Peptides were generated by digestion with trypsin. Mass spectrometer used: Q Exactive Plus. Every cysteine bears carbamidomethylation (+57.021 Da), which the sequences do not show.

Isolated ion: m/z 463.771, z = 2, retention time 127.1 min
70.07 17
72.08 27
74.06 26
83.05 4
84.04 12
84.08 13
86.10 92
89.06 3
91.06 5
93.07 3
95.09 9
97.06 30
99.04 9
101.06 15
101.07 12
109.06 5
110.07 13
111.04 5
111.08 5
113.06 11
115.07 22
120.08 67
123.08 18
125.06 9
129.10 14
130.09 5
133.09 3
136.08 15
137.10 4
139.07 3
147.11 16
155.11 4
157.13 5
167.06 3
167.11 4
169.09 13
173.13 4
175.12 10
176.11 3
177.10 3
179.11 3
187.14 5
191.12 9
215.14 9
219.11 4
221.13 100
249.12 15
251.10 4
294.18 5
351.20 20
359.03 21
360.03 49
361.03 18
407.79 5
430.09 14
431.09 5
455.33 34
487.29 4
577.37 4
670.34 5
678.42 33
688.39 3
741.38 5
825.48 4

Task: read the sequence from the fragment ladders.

The 2+ precursor ion, m/z 463.771, has neutral mass 925.527 Da.

y ions, from the C-terminus, starting at water plus a proton (19.018):
y1 147.11: +128.09 = K
y2 294.18: +147.07 = F
y3 351.20: +57.02 = G
y5 577.37: +226.17 = tentatively L/I + L/I
y6 678.42: +101.05 = T
y7 825.48: +147.06 = F
Step from the final y ion to the whole peptide (MH+): 101.05 = T

What the steps support is TFT[226.17 Da]GFK; they leave the rest open.

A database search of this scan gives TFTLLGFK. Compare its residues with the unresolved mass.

LL weighs 226.168, for the gap of 226.17.
The whole peptide comes to 925.527 Da, against 925.527 measured.

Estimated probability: 99%
Annotated peaks:
y1	147.11
y2	294.18
y3	351.20
y5	577.37
y6	678.42
y7	825.48
b2	249.12
y1-H2O	129.10
y1-NH3	130.09
a1	74.06
a2	221.13
internal-TL-CO	187.14
internal-TL	215.14
immonium K-NH3	84.08
immonium L/I	86.10
immonium F	120.08